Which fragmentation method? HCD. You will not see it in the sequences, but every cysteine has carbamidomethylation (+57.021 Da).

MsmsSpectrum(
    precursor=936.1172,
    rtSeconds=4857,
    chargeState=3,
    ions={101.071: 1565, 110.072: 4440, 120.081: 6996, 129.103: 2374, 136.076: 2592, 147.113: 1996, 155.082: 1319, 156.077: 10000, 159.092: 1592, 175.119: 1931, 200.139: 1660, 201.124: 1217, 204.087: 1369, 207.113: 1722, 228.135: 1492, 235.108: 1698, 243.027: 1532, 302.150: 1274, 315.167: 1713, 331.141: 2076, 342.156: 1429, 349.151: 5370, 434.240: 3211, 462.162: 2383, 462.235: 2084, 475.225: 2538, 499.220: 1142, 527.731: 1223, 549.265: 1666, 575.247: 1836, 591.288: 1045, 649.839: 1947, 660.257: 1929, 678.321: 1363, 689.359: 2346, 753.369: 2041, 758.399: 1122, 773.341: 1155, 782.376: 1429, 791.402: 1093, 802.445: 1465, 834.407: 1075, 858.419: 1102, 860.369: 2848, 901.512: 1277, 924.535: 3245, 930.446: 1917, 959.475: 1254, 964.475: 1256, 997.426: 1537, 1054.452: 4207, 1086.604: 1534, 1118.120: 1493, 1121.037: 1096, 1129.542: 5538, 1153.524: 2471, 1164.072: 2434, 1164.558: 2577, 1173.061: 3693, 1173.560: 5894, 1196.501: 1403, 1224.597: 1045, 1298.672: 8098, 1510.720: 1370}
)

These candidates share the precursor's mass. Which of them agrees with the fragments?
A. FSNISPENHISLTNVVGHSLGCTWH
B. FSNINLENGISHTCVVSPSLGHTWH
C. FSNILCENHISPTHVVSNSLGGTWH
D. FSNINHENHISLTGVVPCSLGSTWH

Option A: FSNISPENHISLTNVVGHSLGCTWH. How many b and y ions does each candidate match? 18 for A, 7 for B, 6 for C and 6 for D.

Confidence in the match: near certain, 99%
Identified fragments:
m/z 110.07: imm H
m/z 120.08: imm F
m/z 156.08: y1
m/z 159.09: imm W
m/z 200.14: internal NI-CO
m/z 201.12: internal IS
m/z 207.11: a2
m/z 228.14: internal NI
m/z 235.11: b2
m/z 315.17: internal SNI
m/z 331.14: b3-H2O
m/z 342.16: y2
m/z 349.15: b3
m/z 434.24: a4
m/z 462.24: b4
m/z 499.22: y8^2
m/z 527.73: y9^2
m/z 549.27: b5
m/z 591.29: internal PENHI
m/z 660.26: y5
m/z 678.32: internal PENHIS
m/z 773.34: y6
m/z 782.38: y14-NH3^2
m/z 834.41: y15^2
m/z 860.37: y7
m/z 930.45: parent-NH3^3
m/z 959.48: y17^2
m/z 997.43: y8
m/z 1054.45: y9
m/z 1121.04: y20-NH3^2
m/z 1129.54: y20^2
m/z 1153.52: y10
m/z 1173.06: y21^2
m/z 1173.56: b22-H2O^2
m/z 1224.60: b23-NH3^2